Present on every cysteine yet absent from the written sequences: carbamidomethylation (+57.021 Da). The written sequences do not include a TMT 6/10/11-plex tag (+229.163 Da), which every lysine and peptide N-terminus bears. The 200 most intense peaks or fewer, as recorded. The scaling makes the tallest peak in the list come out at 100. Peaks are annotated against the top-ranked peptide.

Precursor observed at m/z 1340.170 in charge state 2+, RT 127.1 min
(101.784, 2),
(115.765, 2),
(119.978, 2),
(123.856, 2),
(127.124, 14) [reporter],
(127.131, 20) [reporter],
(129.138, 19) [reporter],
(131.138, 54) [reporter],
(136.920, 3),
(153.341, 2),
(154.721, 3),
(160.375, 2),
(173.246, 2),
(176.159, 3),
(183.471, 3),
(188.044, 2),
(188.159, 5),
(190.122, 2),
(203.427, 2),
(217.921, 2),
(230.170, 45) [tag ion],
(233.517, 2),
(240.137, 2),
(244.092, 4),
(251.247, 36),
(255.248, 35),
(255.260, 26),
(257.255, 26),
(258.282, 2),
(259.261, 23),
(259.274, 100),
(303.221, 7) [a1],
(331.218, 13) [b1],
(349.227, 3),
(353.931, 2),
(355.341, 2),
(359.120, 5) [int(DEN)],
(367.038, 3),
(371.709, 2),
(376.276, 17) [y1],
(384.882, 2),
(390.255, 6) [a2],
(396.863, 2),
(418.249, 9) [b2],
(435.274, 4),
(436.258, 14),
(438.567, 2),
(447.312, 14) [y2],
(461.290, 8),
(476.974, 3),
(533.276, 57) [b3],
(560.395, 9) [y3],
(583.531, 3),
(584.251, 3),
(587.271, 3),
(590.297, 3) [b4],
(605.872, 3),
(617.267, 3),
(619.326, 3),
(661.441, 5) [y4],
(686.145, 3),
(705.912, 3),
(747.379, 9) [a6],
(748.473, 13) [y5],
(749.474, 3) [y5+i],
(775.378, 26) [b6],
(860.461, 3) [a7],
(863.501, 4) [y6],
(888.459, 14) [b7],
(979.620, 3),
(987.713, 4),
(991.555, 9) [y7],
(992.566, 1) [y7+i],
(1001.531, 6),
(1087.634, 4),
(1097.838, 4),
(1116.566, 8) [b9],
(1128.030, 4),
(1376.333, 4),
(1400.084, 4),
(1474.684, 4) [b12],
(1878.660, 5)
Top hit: TSN[Deamidated]GGQLLDDENVDQDSTLAK
P(correct): 0.99
Modifications: deamidation on N3
Molecular formula: C105[13C]8H185N27[15N]2O45
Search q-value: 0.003
From protein: Peptidase M12A domain-containing protein (MGAL_10B069747, A0A8B6DRB2)
Protein's organism: Mytilus galloprovincialis
Stretches of unproven order: G5-Q6, L8-D9, D10-N12, V13-D14

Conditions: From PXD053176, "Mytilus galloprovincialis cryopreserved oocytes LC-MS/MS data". Sample species: Mytilus galloprovincialis. Conditions of this sample: material: oocytes; multiplexed conditions: seawater control, DMSO 1.5 M, ethylene glycol 1.5 M, each cryoprotectant with flash freezing or monitored slow freezing; fraction: 1. Proteolysis was carried out with trypsin. Analysis was carried out on LTQ Orbitrap Elite.